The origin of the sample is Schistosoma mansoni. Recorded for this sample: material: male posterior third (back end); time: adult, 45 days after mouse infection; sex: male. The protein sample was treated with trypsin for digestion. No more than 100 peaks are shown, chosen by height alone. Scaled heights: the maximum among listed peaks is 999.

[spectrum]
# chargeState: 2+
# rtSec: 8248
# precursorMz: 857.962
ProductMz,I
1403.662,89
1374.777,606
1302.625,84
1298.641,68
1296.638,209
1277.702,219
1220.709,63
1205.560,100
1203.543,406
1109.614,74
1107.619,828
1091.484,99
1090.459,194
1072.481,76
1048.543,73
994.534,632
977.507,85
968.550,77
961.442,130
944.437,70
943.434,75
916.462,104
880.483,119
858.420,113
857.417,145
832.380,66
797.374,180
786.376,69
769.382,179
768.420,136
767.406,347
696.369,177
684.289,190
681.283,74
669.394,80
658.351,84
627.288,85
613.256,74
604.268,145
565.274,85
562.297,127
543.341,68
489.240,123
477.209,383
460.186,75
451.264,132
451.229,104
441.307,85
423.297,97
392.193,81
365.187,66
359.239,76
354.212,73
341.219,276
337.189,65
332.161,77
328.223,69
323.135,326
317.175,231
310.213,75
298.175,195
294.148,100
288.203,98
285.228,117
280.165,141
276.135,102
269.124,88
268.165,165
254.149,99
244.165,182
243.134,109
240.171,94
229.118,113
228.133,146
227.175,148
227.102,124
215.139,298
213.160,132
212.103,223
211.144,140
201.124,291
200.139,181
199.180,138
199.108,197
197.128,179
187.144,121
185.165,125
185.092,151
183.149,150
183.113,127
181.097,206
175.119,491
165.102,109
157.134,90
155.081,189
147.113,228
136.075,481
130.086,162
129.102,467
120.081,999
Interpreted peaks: 175.12 [y(1)+ +R] | 288.20 [y(2)+ +L] | 359.24 [y(3)+ +A] | 696.37 [y(6)+ +SYS] | 767.41 [y(7)+ +A] | 880.48 [y(8)+ +I] | 994.53 [y(9)+ +N] | 1107.62 [y(10)+ +I] | 1220.71 [y(11)+ +I] | 1374.78 [y(13)+ +PG] | 227.10 [b(2)+ +EP] | 977.51 [y(9)-NH3+] | 323.14 [b(3)-H2O+] | 477.21 [b(5)-H2O+] | 199.11 [a(2)+] | 268.17 [internal PGI] | 269.12 [internal NPG] | 341.22 [internal IIN] | 136.08 [imm. Y]
First choice: EPNPGIINIASYSALR
Probability: 0.99
Lower-ranked matches: nothing close
Modifications: none | Molecular formula: C76H123N21O24 | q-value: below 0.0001 | Neutral mass: 1713.909 Da | Order taken from the database: E1-P2, P4-G5, S11-S13